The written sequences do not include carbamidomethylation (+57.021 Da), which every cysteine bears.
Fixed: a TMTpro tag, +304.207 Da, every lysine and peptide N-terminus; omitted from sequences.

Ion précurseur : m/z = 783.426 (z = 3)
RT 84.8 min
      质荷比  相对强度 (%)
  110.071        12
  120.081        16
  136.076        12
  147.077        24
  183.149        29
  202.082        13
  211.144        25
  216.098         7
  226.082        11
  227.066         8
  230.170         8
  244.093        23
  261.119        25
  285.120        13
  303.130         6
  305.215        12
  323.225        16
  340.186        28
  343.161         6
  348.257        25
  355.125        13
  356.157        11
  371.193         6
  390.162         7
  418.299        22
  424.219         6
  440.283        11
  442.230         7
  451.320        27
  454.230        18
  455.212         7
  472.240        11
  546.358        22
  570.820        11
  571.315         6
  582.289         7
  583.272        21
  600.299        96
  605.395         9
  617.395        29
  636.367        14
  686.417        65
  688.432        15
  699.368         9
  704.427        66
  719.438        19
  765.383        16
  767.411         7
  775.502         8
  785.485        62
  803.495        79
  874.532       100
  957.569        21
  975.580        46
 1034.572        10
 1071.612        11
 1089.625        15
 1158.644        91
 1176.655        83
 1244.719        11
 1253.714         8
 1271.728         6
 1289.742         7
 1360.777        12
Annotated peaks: 147.077 y1, 183.149 internal PL-CO, 202.082 internal NS, 211.144 internal PL, 216.098 internal TN, 244.093 y2-NH3, 261.119 y2, 285.120 internal TNS-H2O, 303.130 internal TNS, 305.215 whole tag, 340.186 internal PLE, 390.162 y3, 418.299 b1, 454.230 internal PLEN, 546.358 b2, 582.289 y5-H2O, 583.272 y5-NH3, 600.299 y5, 617.395 b3, 686.417 b4-H2O, 699.368 y6, 704.427 b4, 775.502 a5, 785.485 b5-H2O, 803.495 b5, 874.532 b6, 957.569 b7-H2O, 975.580 b7, 1071.612 b8-H2O, 1089.625 b8, 1158.644 b9-H2O, 1176.655 b9, 1271.728 b10-H2O, 1289.742 b10, 1360.777 b11
Suggested sequence: IQASVATNSIASTTVPLENQ 99%
Modifications: only the fixed ones
Formula: C94[13C]7H171N25[15N]2O36
Intensity explained: 77%
Bond coverage: 16 of 19
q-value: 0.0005
Order taken from the database: S12-T14, P16-L17

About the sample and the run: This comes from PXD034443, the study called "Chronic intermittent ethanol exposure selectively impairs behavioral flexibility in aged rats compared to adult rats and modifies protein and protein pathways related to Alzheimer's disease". Origin (species): Rattus norvegicus. Proteins were digested with trypsin. Mass spectrometer: Q Exactive HF.